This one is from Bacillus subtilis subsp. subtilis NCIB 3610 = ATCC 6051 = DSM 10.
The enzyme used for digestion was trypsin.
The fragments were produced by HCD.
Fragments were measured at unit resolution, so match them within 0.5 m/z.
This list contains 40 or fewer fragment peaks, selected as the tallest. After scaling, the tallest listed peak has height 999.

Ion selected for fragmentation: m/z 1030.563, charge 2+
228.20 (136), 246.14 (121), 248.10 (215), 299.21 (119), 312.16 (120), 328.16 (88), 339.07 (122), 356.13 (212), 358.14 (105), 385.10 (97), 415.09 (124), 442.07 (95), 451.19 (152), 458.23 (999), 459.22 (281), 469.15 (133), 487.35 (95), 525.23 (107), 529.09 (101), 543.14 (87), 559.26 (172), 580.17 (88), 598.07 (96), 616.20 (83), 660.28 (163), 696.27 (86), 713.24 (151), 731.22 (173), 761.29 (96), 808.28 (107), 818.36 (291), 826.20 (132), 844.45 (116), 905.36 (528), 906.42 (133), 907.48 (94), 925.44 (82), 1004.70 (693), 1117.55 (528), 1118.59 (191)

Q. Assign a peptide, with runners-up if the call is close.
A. STGAGLEDIVIVSGTTTPITK
Estimated confidence: 0.99
Other contenders: n/a

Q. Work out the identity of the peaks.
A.
b3	246.14
y2	248.10
b5-18	356.13
y4	458.23
b6-18	469.15
y5	559.26
b7	616.20
y6	660.28
b8-18	713.24
b8	731.22
y7	761.29
y8	818.36
b9 or y16^2+	844.45
y9	905.36
y9 isotope	906.42
b10-18	925.44
y10	1004.70
y11	1117.55
y11 isotope	1118.59

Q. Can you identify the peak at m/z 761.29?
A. m/z 761.29 is labelled y7, which refers to the last 7 residues (TTTPITK), charge 1+.

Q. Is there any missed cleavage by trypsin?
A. None.